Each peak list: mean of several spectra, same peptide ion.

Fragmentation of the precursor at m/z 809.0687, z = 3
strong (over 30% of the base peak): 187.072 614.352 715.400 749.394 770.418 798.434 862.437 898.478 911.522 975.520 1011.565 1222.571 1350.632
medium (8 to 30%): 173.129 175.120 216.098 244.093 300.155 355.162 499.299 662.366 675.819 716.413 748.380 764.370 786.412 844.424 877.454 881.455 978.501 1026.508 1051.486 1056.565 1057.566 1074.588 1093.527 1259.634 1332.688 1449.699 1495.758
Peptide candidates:
  DALNNVHITDEQ(+0.98)VLM(+15.99)TPEQLK - confident
PTMs: deamidation on Q12 and oxidation on M15
Molecular formula: C103H169N27O38S
Monoisotopic mass: 2424.1843 Da
Protein match: Phospho-2-dehydro-3-deoxyheptonate aldolase, Tyr-sensitive (aroF, P00888)
Protein positions: 4-24
Taxon: Escherichia coli
Order not shown by the fragments: D1-A2, N4-H7, P17-K21
Annotated peaks: 187.072 b2 | 300.155 b3 | 355.162 internal-PEQ | 614.352 y5 | 715.400 y6 | 716.413 y6 isotope | 764.370 b7 | 798.434 y7-64 | 844.424 y7-18 | 862.437 y7 | 877.454 b8 | 911.522 y8-64 | 975.520 y8 | 978.501 b9 | 1057.566 y9-17 | 1074.588 y9 | 1093.527 b10 | 1222.571 b11

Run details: Sampled organism(s): Escherichia coli. The method of fragmentation was HCD.